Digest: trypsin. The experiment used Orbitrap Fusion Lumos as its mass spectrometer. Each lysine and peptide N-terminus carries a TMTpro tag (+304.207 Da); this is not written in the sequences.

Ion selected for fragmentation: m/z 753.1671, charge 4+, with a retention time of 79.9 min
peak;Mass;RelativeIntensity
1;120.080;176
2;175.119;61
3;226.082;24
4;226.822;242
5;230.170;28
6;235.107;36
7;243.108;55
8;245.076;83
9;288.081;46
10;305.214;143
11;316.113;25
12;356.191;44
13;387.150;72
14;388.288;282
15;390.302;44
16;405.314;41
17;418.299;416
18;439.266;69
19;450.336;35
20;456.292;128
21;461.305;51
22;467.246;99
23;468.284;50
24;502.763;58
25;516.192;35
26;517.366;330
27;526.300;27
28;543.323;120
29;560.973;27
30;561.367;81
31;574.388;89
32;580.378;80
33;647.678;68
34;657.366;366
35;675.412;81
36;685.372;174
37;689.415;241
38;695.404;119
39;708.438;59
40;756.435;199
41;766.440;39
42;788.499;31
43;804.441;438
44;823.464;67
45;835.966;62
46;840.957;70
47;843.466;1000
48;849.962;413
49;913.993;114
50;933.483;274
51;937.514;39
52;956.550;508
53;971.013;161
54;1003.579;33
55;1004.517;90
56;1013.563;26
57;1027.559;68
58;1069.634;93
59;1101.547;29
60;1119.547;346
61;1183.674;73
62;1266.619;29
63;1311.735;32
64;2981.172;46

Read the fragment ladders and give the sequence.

Precursor at m/z 753.1671 and 4+, hence neutral mass 3008.639 Da.

y ions: C-terminus first, starting mass water plus a proton (19.018):
y1 175.119: +156.101 = R
y? 456.292: +281.173 = a gap (residues unknown)
y? 543.323: +87.031 = S
y? 657.366: +114.043 = N
y? 756.435: +99.069 = V
y? 843.466: +87.031 = S
y? 956.550: +113.084 = L/I
y? 1069.634: +113.084 = L/I
y? 1183.674: +114.040 = N
y? 1311.735: +128.061 = Q
Remaining mass between the last y ion and MH+: 1697.91 = a gap (residues unknown)

b ladder, read from the N-terminal end, beginning with a proton (1.007):
b1 418.299: +417.292 = L/I with the terminal +304.21
b2 517.366: +99.067 = V
b3 574.388: +57.022 = G
b4 689.415: +115.027 = D
b5 804.441: +115.026 = D
b6 933.483: +129.042 = E
b7 1004.517: +71.034 = A
b8 1119.547: +115.030 = D
b9 1266.619: +147.072 = F

Given the precursor mass, the b ion at 1266.619 and the y ion at 1311.735 break bonds that are 432.30 apart: K(+304.21)

Result: LVGDDEADFKQNLLSVNS[281.173 Da]R, incomplete where a mass is shown. Each L may be isoleucine.

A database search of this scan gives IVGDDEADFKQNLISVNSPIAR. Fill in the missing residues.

281.173: PIA, 281.174 by calculation
Peptide mass: 3008.643 Da (calculated).

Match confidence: 0.99
Interpreted peaks: 120.080 is imm(F) | 175.119 is y1 | 243.108 is int. QN | 245.076 is int. DE | 288.081 is int. GDD | 305.214 is tag ion | 316.113 is int. DEA | 356.191 is int. QNL | 387.150 is int. VGDD | 390.302 is a1 | 418.299 is b1 | 439.266 is y4-NH3 | 456.292 is y4 | 517.366 is b2 | 526.300 is y5-NH3 | 543.323 is y5 | 561.367 is int. KQ | 574.388 is b3 | 580.378 is int. FK | 657.366 is y6 | 675.412 is int. KQN | 689.415 is b4 | 695.404 is int. DFK | 708.438 is int. FKQ | 756.435 is y7 | 766.440 is int. ADFK | 788.499 is int. KQNL | 804.441 is b5 | 823.464 is int. DFKQ | 840.957 is b10-H2O^2+ | 843.466 is y8 | 849.962 is b10^2+ | 913.993 is b11^2+ | 933.483 is b6 | 956.550 is y9 | 971.013 is b12^2+ | 1003.579 is y15^2+ | 1004.517 is b7 | 1027.559 is b13^2+ | 1069.634 is y10 | 1101.547 is b8-H2O | 1119.547 is b8 | 1183.674 is y11 | 1266.619 is b9 | 1311.735 is y12